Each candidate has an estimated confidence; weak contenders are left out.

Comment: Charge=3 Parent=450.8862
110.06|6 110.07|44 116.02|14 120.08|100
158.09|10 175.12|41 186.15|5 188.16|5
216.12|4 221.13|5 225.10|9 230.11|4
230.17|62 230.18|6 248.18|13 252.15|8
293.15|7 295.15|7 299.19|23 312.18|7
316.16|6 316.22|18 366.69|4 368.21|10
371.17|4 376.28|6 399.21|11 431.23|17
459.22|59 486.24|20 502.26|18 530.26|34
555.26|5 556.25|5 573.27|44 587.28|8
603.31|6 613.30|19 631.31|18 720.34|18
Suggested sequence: (+229.16)-S(-18.01)C(+57.02)ATFSSSHR [strong, 90%]
PTMs: a TMT 6/10/11-plex tag on the N-terminus, dehydration on S1 and carbamidomethylation on C2
Formula: C53[13C]4H88N17[15N]O18S
Matched intensity: 81%
Bond coverage: 9 of 9
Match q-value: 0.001
Protein: Protein transport protein Sec31A (SEC31A, O94979)
Location: 59-68
Organism: Homo sapiens
Stretches of unproven order: none
Ions assigned:
110.06|6[n/a] 110.07|44[H immonium] 116.02|14[n/a] 120.08|100[F immonium]
158.09|10[y1-NH3] 175.12|41[y1] 186.15|5[n/a] 188.16|5[n/a]
216.12|4[n/a] 221.13|5[n/a] 225.10|9[internal-SH] 230.11|4[n/a]
230.17|62[whole tag] 230.18|6[n/a] 248.18|13[n/a] 252.15|8[n/a]
293.15|7[n/a] 295.15|7[y2-NH3] 299.19|23[b1] 312.18|7[y2]
316.16|6[n/a] 316.22|18[n/a] 366.69|4[n/a] 368.21|10[n/a]
371.17|4[n/a] 376.28|6[n/a] 399.21|11[y3] 431.23|17[a2]
459.22|59[b2] 486.24|20[y4] 502.26|18[a3] 530.26|34[b3]
555.26|5[y5-H2O] 556.25|5[y5-NH3] 573.27|44[y5] 587.28|8[n/a]
603.31|6[a4] 613.30|19[b4-H2O] 631.31|18[b4] 720.34|18[y6]

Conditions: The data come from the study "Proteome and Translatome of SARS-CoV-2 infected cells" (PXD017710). The analysed material came from Homo sapiens. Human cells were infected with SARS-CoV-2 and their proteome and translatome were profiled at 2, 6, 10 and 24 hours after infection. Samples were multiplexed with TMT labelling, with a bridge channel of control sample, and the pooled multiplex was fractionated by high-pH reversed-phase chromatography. Digestion protease: trypsin. MS/MS on Q Exactive HF, fragmentation by HCD.